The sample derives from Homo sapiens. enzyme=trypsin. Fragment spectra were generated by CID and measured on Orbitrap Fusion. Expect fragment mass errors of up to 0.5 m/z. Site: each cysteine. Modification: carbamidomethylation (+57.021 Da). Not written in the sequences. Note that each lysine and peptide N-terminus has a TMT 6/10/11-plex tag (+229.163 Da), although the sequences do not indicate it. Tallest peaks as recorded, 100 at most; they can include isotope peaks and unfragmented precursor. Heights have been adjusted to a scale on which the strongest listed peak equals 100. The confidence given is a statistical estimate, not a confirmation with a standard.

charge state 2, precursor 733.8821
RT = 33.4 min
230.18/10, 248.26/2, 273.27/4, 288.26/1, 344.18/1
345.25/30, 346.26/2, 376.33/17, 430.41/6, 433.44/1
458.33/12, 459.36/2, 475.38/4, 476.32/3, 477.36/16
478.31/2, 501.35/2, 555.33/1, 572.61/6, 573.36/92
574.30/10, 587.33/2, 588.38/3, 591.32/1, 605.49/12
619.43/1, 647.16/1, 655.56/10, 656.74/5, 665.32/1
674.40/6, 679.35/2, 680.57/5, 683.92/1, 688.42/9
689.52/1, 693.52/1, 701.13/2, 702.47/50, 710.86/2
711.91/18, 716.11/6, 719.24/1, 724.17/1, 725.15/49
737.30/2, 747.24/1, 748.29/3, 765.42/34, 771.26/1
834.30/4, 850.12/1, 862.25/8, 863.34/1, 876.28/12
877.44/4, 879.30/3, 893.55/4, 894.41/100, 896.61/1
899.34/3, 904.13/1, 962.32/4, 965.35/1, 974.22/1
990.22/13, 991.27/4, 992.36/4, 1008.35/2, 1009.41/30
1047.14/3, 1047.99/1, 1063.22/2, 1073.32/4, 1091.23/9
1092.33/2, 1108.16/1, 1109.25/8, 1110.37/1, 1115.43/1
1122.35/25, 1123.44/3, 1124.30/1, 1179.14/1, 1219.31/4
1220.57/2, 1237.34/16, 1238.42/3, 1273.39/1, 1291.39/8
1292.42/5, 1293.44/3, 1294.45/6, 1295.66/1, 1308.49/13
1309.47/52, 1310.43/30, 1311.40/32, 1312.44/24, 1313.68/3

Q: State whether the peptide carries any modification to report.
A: No, none.

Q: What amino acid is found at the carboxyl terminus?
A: Lysine (K)

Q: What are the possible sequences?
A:
* DLDECQTK (0.99)

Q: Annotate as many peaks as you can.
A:
b1 345.25
y1 376.33
a2 430.41
b2 458.33
y2 477.36
y2 isotope 478.31
b3 573.36
b3 isotope 574.30
y3-NH3 588.38
y3 605.49
a4 674.40
b4 702.47
precursor-H2O++ 725.15
y4 765.42
b5 862.25
b5 isotope 863.34
y5 894.41
y6 1009.41
y7 1122.35
y7 isotope 1123.44

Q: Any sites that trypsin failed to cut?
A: The peptide contains none.

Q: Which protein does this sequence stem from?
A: Fibrillin-2 (FBN2, P35556), residues 2532 to 2539.

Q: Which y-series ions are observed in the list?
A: y1, y2, y3, y4, y5, y6 and y7.